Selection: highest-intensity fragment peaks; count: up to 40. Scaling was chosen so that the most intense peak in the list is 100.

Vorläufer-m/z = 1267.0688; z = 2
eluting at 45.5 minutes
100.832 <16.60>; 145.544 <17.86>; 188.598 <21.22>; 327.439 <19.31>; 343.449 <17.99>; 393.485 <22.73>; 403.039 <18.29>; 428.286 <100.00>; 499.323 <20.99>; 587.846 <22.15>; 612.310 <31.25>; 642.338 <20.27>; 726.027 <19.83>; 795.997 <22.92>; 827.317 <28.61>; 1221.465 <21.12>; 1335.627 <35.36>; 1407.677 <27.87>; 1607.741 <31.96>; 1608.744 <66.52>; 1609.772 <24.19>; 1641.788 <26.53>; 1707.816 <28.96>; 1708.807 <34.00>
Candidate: YESSM(ox)NVVSNASC(cam)TTNC(cam)LAPIAK
Confidence: 60%
Neutral mass: 2532.123 Da
Ion assignments: 428.29 y_4; 499.32 y_5; 827.32 b_7; 1335.63 y_12; 1607.74 y_15

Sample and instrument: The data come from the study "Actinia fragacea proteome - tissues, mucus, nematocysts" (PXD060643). Species sampled: Actinia fragacea. Experimental condition: extract: SDT buffer protein extract, trypsin digest. Proteolysis was carried out with trypsin. Instrument = Q Exactive HF.